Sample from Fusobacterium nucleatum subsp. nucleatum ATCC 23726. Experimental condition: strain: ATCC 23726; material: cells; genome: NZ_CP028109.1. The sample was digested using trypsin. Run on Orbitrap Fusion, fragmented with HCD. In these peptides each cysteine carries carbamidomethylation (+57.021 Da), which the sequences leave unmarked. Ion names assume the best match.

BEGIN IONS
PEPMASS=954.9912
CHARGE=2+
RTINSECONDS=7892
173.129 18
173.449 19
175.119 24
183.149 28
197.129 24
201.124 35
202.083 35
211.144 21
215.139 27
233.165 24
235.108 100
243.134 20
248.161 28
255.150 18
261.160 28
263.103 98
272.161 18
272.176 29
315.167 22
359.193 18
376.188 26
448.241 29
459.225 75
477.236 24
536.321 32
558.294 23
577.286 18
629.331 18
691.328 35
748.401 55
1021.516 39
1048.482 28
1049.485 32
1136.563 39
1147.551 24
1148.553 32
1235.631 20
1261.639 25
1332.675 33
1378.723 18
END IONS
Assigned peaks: 175.12 = y1; 536.32 = y4; 748.40 = y6; 1021.52 = y8; 1378.72 = y11; 272.18 = a2
Proposed sequence: WLSSGPFLCIPDTIFR 90%
Share of listed intensity explained: 16%; Bond coverage: 5 of 15; Protein match: Diguanylate phosphodiesterase (HMPREF0397_1836, D5RF50); Residues: 123-138; Protein's organism: Fusobacterium nucleatum; Residues whose order the peaks leave open: W1-G5, P6-L8, C9-I10, P11-D12, T13-F15